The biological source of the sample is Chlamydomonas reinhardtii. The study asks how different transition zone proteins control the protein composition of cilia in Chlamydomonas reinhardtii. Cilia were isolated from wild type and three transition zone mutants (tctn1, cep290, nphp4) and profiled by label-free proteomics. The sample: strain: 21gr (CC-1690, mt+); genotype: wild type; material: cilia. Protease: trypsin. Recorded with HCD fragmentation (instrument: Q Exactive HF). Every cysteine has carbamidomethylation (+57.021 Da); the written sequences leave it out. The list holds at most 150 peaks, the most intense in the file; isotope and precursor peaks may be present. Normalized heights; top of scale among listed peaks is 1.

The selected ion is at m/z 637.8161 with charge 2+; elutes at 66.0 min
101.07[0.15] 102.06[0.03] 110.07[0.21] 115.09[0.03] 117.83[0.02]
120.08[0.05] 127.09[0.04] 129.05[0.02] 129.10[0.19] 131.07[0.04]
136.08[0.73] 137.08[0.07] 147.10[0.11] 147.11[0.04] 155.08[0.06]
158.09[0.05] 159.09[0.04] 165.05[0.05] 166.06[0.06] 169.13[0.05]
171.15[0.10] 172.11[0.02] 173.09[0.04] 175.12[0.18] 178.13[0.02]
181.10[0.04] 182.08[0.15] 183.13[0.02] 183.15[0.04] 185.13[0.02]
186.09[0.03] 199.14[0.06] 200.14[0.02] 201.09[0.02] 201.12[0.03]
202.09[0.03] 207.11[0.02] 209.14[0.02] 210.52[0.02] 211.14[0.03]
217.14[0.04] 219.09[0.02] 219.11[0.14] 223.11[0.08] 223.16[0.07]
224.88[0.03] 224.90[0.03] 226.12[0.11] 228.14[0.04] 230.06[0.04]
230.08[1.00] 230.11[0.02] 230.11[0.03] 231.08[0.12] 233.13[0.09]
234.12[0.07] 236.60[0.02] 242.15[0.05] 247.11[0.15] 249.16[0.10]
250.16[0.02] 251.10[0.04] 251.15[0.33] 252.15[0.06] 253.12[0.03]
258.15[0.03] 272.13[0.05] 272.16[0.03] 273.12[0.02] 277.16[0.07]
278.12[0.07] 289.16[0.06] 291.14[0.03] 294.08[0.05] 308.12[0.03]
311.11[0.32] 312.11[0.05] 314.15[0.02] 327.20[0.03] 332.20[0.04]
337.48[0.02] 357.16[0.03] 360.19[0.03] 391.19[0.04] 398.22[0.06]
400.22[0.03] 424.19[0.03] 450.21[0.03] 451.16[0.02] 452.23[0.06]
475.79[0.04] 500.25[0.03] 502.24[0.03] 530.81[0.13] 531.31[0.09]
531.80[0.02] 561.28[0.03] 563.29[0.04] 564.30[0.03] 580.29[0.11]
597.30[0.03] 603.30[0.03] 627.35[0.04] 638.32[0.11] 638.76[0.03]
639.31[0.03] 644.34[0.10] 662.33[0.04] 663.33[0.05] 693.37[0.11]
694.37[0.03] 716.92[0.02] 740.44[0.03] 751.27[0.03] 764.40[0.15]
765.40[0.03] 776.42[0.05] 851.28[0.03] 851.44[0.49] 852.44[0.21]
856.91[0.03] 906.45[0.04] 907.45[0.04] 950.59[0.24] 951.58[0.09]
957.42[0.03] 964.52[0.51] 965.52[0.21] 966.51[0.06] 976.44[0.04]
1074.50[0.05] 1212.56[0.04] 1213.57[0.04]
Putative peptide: YM[+15.9949]ISAIQYGGR
ID confidence: 0.99
Other contenders: none
Molecular formula: C56H87N15O17S
Monoisotopic mass: 1273.6125 Da
Share of listed intensity explained: 37%
Bond coverage: 8 of 10
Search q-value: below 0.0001
Protein match: AAA+ ATPase domain-containing protein (CHLRE_11g476050v5, A0A2K3D8D3)
Organism: Chlamydomonas reinhardtii
Observed mass: 1273.618 Da
Peak identities: 101.07 = Q immonium | 136.08 = Y immonium | 137.08 = Y immonium 13C | 158.09 = y1-NH3 | 175.12 = y1 | 247.11 = b2-CH4SO | 272.16 = ISA internal | 278.12 = YGG internal | 289.16 = y3 | 311.11 = b2 | 312.11 = b2 13C | 360.19 = b3-CH4SO | 400.22 = SAIQ internal | 424.19 = b3 | 452.23 = y4 | 580.29 = y5 | 693.37 = y6 | 694.37 = y6 13C | 764.40 = y7 | 765.40 = y7 13C | 851.44 = y8 | 852.44 = y8 13C | 964.52 = y9 | 965.52 = y9 13C